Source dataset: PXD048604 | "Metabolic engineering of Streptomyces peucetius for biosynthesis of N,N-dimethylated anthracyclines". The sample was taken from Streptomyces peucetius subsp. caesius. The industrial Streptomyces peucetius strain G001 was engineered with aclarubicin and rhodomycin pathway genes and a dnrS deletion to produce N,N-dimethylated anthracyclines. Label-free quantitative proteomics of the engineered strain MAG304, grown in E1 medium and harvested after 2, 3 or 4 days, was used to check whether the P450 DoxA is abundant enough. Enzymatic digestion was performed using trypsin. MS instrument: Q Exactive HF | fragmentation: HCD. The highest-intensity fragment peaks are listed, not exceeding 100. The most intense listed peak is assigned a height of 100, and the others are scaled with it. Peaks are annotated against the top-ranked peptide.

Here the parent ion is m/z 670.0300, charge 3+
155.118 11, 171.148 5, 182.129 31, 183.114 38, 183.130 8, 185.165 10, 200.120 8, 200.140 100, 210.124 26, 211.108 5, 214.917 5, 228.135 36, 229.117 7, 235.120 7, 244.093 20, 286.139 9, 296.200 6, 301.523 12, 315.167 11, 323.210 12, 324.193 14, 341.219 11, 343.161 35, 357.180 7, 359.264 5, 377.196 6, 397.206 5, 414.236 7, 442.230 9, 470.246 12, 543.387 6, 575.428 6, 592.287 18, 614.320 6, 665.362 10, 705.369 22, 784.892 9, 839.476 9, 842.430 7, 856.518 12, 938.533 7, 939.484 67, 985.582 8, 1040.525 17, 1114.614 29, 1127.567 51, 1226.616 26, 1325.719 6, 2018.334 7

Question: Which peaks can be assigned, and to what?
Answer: 377.196 is y3; 592.287 is y5; 705.369 is y6; 842.430 is y7; 939.484 is y8; 470.246 is y8 2+; 1040.525 is y9; 1127.567 is y10; 1226.616 is y11; 1325.719 is y12; 784.892 is y15 2+; 228.135 is b2; 341.219 is b3; 210.124 is b2-H2O; 211.108 is b2-NH3; 323.210 is b3-H2O; 324.193 is b3-NH3; 665.362 is b7-H2O; 200.140 is a2; 229.117 is EV internal; 235.120 is PH internal; 244.093 is GGE internal; 286.139 is GEV internal; 343.161 is VGGE internal

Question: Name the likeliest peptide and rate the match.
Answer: QVIVGGEVVSTPHLSQAMR
Est. probability: 99%

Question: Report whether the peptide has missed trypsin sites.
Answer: Count: 0.